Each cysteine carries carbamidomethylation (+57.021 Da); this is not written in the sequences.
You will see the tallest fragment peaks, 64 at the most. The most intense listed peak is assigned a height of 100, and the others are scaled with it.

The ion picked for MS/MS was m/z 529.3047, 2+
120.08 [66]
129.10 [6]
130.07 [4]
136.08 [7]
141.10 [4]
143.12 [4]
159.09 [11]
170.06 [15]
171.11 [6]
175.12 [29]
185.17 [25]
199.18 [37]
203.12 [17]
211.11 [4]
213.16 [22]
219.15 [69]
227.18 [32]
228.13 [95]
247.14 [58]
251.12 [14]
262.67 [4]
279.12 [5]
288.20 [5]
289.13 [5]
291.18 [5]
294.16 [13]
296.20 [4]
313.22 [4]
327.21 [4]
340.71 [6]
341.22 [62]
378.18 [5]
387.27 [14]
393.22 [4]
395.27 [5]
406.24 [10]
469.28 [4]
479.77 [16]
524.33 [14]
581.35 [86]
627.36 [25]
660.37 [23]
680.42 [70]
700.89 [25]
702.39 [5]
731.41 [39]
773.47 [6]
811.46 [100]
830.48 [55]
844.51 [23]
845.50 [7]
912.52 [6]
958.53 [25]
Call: VFMVGHVLR, very high
Molecular formula: C49H80N14O10S | Theoretical neutral mass: 1056.5903 Da | Matched intensity: 55% | Bond coverage: 8 of 8 | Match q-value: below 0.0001 | Protein: Oxidoreductase, Gfo/Idh/MocA family (BruAb1_1589, Q57BS0) | Location: 113-121 | Measured neutral mass: 1056.595 Da
Ion assignments:
120.08 [66] [imm F]
129.10 [6] [?]
130.07 [4] [?]
136.08 [7] [?]
141.10 [4] [?]
143.12 [4] [?]
159.09 [11] [?]
170.06 [15] [?]
171.11 [6] [?]
175.12 [29] [y1]
185.17 [25] [VL-CO internal]
199.18 [37] [?]
203.12 [17] [?]
211.11 [4] [?]
213.16 [22] [VL internal]
219.15 [69] [a2]
227.18 [32] [?]
228.13 [95] [?]
247.14 [58] [b2]
251.12 [14] [FM-CO internal]
262.67 [4] [y4++]
279.12 [5] [FM internal]
288.20 [5] [y2]
289.13 [5] [?]
291.18 [5] [y5++]
294.16 [13] [VGH internal]
296.20 [4] [?]
313.22 [4] [?]
327.21 [4] [?]
340.71 [6] [y6++]
341.22 [62] [?]
378.18 [5] [b3]
387.27 [14] [y3]
393.22 [4] [?]
395.27 [5] [?]
406.24 [10] [y7++]
469.28 [4] [?]
479.77 [16] [y8++]
524.33 [14] [y4]
581.35 [86] [y5]
627.36 [25] [?]
660.37 [23] [?]
680.42 [70] [y6]
700.89 [25] [?]
702.39 [5] [?]
731.41 [39] [?]
773.47 [6] [?]
811.46 [100] [y7]
830.48 [55] [?]
844.51 [23] [?]
845.50 [7] [?]
912.52 [6] [?]
958.53 [25] [y8]

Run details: Sample origin: Brucella abortus. The sample: strain: 104-M; material: cells. Enzymatic digestion was performed using trypsin. Measurements were performed with Q Exactive as the instrument.